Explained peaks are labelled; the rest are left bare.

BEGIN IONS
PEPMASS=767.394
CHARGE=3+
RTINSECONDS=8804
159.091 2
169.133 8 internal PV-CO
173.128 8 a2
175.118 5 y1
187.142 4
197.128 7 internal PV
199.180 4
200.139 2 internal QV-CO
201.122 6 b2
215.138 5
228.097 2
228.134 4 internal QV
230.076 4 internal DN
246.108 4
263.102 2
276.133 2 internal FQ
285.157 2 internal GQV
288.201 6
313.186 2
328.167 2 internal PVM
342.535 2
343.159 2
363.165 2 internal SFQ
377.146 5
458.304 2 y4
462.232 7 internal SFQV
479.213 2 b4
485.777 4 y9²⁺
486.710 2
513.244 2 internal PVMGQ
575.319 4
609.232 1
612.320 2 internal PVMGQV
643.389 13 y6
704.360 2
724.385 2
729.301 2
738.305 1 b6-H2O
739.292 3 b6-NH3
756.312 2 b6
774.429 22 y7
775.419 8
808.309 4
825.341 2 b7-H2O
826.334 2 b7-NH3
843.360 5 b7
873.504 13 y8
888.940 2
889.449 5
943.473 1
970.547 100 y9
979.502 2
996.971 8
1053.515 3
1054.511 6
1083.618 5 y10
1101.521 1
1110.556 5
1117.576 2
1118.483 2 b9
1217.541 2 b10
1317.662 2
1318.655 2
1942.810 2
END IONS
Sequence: SLYDNYSFQVIPVMGQVLAR (firm)
Chemical formula: C105H162N26O30S | Calculated mass: 2299.1671 Da | Bond coverage: 12 of 19 | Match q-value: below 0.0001 | Order not shown by the fragments: S1-L2, Y3-D4, N5-Y6, F8-Q9, G15-Q16, V17-A19

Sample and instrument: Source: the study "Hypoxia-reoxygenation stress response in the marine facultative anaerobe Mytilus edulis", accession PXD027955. The origin of the sample is Mytilus edulis. Sample details: material: digestive gland mitochondria; extract: phosphoprotein enrichment; treatment: normoxic control. Digested with trypsin. Data were collected on Q Exactive.